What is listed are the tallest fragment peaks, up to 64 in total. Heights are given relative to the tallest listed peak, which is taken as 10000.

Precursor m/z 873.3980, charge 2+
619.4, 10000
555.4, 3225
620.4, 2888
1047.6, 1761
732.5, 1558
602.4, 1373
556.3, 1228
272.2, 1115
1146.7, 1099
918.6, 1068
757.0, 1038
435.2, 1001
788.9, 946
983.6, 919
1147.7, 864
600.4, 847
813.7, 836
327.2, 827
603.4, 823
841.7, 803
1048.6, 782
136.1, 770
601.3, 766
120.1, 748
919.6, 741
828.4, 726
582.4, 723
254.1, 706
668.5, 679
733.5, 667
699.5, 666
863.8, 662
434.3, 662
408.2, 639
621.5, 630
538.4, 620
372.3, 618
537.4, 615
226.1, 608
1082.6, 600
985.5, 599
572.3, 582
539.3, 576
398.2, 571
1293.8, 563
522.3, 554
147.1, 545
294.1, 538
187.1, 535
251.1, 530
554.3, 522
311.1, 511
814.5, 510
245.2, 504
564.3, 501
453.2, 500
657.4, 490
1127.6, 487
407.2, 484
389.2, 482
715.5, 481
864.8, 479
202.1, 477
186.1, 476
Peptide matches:
#1 N(deam)SSYFVEWIPNNM(ox)K, 0.95
Modified residues: deamidation on N1 and oxidation on M13; Molecular formula: C79H112N18O25S; Theoretical neutral mass: 1744.7767 Da; Error: +2.7 ppm; Explained intensity: 58%; Cleavages seen: 10 of 13; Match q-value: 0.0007; Source protein: Tubulin beta chain (P10878)
Fragment annotation:
ion	m/z
imm(F)	120.1
imm(Y)	136.1
y1	147.1
b2-17	186.1
b3-18	272.2
y2	294.1
y3	408.2
b4-18	435.2
b4	453.2
y4	522.3
a5	572.3
b5-18	582.4
b5	600.4
y5-17	602.4
y5	619.4
y5 iso1	620.4
b6	699.5
y6-17	715.5
y6	732.5
y6 iso1	733.5
b7	828.4
y7	918.6
y7 iso1	919.6
y8	1047.6
y8 iso1	1048.6
b9	1127.6
y9	1146.7
y9 iso1	1147.7
y10	1293.8

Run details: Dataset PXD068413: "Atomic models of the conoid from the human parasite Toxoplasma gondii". Sampled organism(s): Toxoplasma gondii. Proteolysis: trypsin. Instrument for these spectra: Orbitrap Eclipse. Low-resolution MS/MS; allow 0.5 m/z on fragment masses.